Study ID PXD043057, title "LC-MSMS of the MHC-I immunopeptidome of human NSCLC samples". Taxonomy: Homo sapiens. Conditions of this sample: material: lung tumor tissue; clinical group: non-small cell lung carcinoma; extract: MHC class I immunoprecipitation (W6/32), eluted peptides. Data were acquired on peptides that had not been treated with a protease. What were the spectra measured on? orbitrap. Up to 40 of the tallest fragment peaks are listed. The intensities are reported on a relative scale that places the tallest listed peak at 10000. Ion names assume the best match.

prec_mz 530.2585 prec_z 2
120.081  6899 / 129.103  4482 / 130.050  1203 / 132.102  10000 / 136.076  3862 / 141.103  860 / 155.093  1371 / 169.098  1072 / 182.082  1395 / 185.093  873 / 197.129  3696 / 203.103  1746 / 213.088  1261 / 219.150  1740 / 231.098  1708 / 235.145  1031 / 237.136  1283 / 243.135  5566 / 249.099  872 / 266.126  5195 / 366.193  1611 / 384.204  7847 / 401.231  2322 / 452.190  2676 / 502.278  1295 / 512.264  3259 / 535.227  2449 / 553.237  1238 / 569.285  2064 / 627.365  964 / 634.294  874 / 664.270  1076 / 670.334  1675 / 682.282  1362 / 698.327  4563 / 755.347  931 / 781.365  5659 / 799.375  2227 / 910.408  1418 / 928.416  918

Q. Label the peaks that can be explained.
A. 120.081 is imm. F, 132.102 is y(1), 203.103 is int(ET-28), 213.088 is int(ET-18), 219.150 is a(2), 231.098 is int(ET), 237.136 is int(VH), 243.135 is y(2)-18, 266.126 is int(HQ), 366.193 is b(3)-18, 384.204 is b(3), 452.190 is int(HQGE), 512.264 is b(4), 569.285 is b(5), 670.334 is a(6), 698.327 is b(6), 781.365 is b(7)-18, 799.375 is b(7), 910.408 is b(8)-18, 928.416 is b(8)

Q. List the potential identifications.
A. FVHQGETEL
ID confidence: almost certain, 99%

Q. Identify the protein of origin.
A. Glutamate-rich WD repeat-containing protein 1 (GRWD1, Q9BQ67), residues 409 to 417.

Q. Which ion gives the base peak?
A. Ion y(1) is the peak at m/z 132.102: the last residue (L), charge 1+.

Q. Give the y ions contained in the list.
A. y1.